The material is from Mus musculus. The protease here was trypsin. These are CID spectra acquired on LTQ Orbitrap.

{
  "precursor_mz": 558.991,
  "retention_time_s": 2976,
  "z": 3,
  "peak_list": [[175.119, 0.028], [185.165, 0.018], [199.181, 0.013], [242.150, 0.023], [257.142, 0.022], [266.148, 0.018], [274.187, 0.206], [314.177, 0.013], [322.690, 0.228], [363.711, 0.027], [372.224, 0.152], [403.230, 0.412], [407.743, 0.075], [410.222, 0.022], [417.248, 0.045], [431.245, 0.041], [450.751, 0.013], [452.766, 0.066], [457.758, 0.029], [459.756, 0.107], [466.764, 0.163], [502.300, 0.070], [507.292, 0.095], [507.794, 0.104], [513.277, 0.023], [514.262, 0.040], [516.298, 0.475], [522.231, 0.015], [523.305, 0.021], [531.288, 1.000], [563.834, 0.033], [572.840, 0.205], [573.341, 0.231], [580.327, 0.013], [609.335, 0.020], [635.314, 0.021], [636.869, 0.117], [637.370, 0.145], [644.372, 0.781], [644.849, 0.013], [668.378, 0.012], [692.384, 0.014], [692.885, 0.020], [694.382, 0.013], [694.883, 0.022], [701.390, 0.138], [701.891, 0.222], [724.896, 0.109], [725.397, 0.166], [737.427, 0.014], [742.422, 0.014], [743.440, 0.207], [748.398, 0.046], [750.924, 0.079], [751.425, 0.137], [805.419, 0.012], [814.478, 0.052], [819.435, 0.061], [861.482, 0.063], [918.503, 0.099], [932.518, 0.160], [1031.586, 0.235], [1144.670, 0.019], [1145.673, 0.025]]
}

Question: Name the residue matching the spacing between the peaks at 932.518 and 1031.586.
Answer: Gap 99.068: valine (V), residue mass 99.068.

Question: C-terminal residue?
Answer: Arginine, R.

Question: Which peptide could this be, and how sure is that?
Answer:
1. ILSRYDIAVIQEVR 99%

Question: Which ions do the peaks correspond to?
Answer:
m/z 531.288: y4
m/z 644.372: y5
m/z 516.298: b9++
m/z 403.230: y3
m/z 1031.586: b9
m/z 573.341: b10++ M+1
m/z 322.690: y5++
m/z 701.891: b12++ M+1
m/z 743.440: y6
m/z 274.187: y2
m/z 572.840: b10++
m/z 725.397: y12++ M+1
m/z 466.764: b8++
m/z 932.518: b8
m/z 372.224: y6++
m/z 637.370: b11++ M+1
m/z 701.390: b12++
m/z 751.425: b13++ M+1
m/z 636.869: b11++
m/z 724.896: y12++
m/z 507.794: b9-H2O++ M+1
m/z 507.292: b9-H2O++
m/z 750.924: b13++
m/z 407.743: y7++
m/z 861.482: b7
m/z 814.478: y7
m/z 748.398: b6
m/z 431.245: b7++
m/z 514.262: y4-NH3
m/z 563.834: b10-H2O++
m/z 457.758: b8-H2O++
m/z 175.119: y1
m/z 363.711: y6-NH3++
m/z 1145.673: b10 M+1
m/z 513.277: y4-H2O
m/z 242.150: int(IQ)
m/z 257.142: y4-H2O++
m/z 692.885: b12-H2O++ M+1
m/z 1144.670: b10
m/z 266.148: y4++
m/z 522.231: int(SRYD)
m/z 692.384: b12-H2O++
m/z 314.177: y5-NH3++
m/z 199.181: a2

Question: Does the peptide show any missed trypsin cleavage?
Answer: 1 left uncut: after R4.

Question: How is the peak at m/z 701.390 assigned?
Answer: Peak m/z 701.390 -> b12++: the first 12 residues (ILSRYDIAVIQE), charge 2+.